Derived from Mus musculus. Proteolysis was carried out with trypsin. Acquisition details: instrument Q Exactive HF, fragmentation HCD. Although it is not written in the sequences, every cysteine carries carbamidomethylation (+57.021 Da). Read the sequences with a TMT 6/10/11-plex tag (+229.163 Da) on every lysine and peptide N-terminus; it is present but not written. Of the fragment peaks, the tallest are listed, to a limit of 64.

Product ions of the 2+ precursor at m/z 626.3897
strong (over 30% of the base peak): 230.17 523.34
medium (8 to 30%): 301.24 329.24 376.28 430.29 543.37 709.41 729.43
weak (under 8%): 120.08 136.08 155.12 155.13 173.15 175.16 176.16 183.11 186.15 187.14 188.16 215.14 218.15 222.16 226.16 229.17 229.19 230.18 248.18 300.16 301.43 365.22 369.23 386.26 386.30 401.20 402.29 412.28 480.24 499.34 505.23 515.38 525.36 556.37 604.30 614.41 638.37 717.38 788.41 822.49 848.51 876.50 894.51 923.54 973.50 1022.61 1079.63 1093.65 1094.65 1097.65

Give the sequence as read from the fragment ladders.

Precursor m/z 626.3897 at 2+ works out to 1250.765 Da neutral mass.

y-ion ladder, read starting at the C-terminus, from H2O plus a proton (19.018):
y1 376.28: +357.26 = K(+229.16)
y2 523.34: +147.06 = F
y3 638.37: +115.03 = D
y4 709.41: +71.04 = A
y5 822.49: +113.08 = L/I
y6 923.54: +101.05 = T
Going from the last y ion to the whole peptide (MH+): 328.23 = V with the terminal +229.16

b series, N-terminal end first, starting from the mass of a proton (1.007):
b1 329.24: +328.23 = V with the terminal +229.16
b2 430.29: +101.05 = T
b3 543.37: +113.08 = L/I
b4 614.41: +71.04 = A
b5 729.43: +115.02 = D
b6 876.50: +147.07 = F
Delta (MH+ - H2O - last b): 357.26 = K(+229.16)

Match: VTLADFK, calculated mass 1250.764 Da. The steps do not tell L from I, so the letters chosen there are not shown by the ladders.

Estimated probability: 99%
Peak assignments:
imm. F: 120.08
int. TL-CO: 187.14
int. TL: 215.14
cleaved tag: 230.17
int. LAD: 300.16
a1: 301.24
b1: 329.24
y1: 376.28
int. TLAD: 401.20
a2: 402.29
b2-H2O: 412.28
b2: 430.29
a3: 515.38
y2: 523.34
b3-H2O: 525.36
b3: 543.37
b4: 614.41
y3: 638.37
y4: 709.41
b5: 729.43
y5: 822.49
a6: 848.51
b6: 876.50
y6: 923.54